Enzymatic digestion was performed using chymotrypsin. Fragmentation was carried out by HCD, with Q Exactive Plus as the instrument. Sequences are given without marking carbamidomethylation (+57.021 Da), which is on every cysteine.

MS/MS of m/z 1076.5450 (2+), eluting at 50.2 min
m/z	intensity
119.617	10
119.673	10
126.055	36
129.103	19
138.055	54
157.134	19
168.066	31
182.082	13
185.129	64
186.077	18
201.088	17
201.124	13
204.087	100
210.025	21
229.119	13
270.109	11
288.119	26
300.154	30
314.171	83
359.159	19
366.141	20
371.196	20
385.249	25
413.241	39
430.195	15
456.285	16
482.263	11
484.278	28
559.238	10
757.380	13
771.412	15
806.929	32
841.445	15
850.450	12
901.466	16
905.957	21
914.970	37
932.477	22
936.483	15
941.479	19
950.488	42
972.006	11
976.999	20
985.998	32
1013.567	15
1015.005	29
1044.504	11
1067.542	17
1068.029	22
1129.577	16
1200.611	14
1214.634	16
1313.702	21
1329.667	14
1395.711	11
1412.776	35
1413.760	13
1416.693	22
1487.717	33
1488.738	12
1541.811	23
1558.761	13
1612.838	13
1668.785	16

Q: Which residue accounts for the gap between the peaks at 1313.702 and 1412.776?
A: The gap amounts to 99.074; the matching residue is valine (V) at residue mass 99.068.

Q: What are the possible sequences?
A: LAEVASGEKKNSVVEASEAAY
How sure: almost certain, 99%
Competing matches: none

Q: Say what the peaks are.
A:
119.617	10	?
119.673	10	?
126.055	36	?
129.103	19	?
138.055	54	?
157.134	19	a2
168.066	31	?
182.082	13	y1
185.129	64	b2
186.077	18	?
201.088	17	int AE
201.124	13	int EV-CO
204.087	100	?
210.025	21	?
229.119	13	int EV
270.109	11	int EAS-H2O
288.119	26	int EAS
300.154	30	int AEV
314.171	83	b3
359.159	19	int ASEA
366.141	20	?
371.196	20	int AEVA
385.249	25	?
413.241	39	b4
430.195	15	?
456.285	16	a5
482.263	11	?
484.278	28	b5
559.238	10	?
757.380	13	b8
771.412	15	b15(2+)
806.929	32	b16(2+)
841.445	15	b17-H2O(2+)
850.450	12	b17(2+)
901.466	16	?
905.957	21	b18-H2O(2+)
914.970	37	b18(2+)
932.477	22	?
936.483	15	?
941.479	19	b19-H2O(2+)
950.488	42	b19(2+)
972.006	11	?
976.999	20	b20-H2O(2+)
985.998	32	b20(2+)
1013.567	15	b10
1015.005	29	?
1044.504	11	?
1067.542	17	prec-H2O(2+)
1068.029	22	prec-NH3(2+)
1129.577	16	?
1200.611	14	?
1214.634	16	b12
1313.702	21	b13
1329.667	14	?
1395.711	11	y13
1412.776	35	b14
1413.760	13	?
1416.693	22	?
1487.717	33	?
1488.738	12	?
1541.811	23	b15
1558.761	13	?
1612.838	13	b16
1668.785	16	y16